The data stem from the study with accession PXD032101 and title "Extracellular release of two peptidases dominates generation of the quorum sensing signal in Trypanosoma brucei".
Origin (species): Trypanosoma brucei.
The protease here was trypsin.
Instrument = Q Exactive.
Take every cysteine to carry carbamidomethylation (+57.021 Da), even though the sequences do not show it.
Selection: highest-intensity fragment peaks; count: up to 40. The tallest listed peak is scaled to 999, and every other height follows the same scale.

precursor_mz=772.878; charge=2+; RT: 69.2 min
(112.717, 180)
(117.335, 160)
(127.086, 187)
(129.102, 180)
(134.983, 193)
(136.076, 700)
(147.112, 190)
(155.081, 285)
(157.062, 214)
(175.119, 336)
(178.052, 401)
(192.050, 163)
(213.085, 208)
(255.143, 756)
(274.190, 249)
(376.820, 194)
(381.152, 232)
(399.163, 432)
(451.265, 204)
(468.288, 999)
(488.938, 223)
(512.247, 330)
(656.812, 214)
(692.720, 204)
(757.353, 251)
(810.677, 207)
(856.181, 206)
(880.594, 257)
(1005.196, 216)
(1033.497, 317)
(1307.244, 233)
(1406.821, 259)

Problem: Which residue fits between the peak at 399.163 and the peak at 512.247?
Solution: The spacing of 113.084 matches leucine or isoleucine (L/I), whose residue mass is 113.084.

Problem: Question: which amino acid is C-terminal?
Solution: R, that is, arginine.

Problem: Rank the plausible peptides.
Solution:
1. (+27.99)-QQNLYLCEPPVR (90%)

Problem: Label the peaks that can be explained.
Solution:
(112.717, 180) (unknown)
(117.335, 160) (unknown)
(127.086, 187) (unknown)
(129.102, 180) (unknown)
(134.983, 193) (unknown)
(136.076, 700) (imm(Y))
(147.112, 190) (unknown)
(155.081, 285) (unknown)
(157.062, 214) (b1)
(175.119, 336) (y1)
(178.052, 401) (unknown)
(192.050, 163) (unknown)
(213.085, 208) (unknown)
(255.143, 756) (unknown)
(274.190, 249) (y2)
(376.820, 194) (unknown)
(381.152, 232) (b3-H2O)
(399.163, 432) (b3)
(451.265, 204) (y4-NH3)
(468.288, 999) (y4)
(488.938, 223) (unknown)
(512.247, 330) (b4)
(656.812, 214) (unknown)
(692.720, 204) (unknown)
(757.353, 251) (y6)
(810.677, 207) (unknown)
(856.181, 206) (unknown)
(880.594, 257) (unknown)
(1005.196, 216) (unknown)
(1033.497, 317) (y8)
(1307.244, 233) (unknown)
(1406.821, 259) (unknown)

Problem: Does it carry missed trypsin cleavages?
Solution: Zero missed sites.

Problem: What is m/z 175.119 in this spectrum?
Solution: m/z 175.119, ion y1, the last residue (R), charge 1+.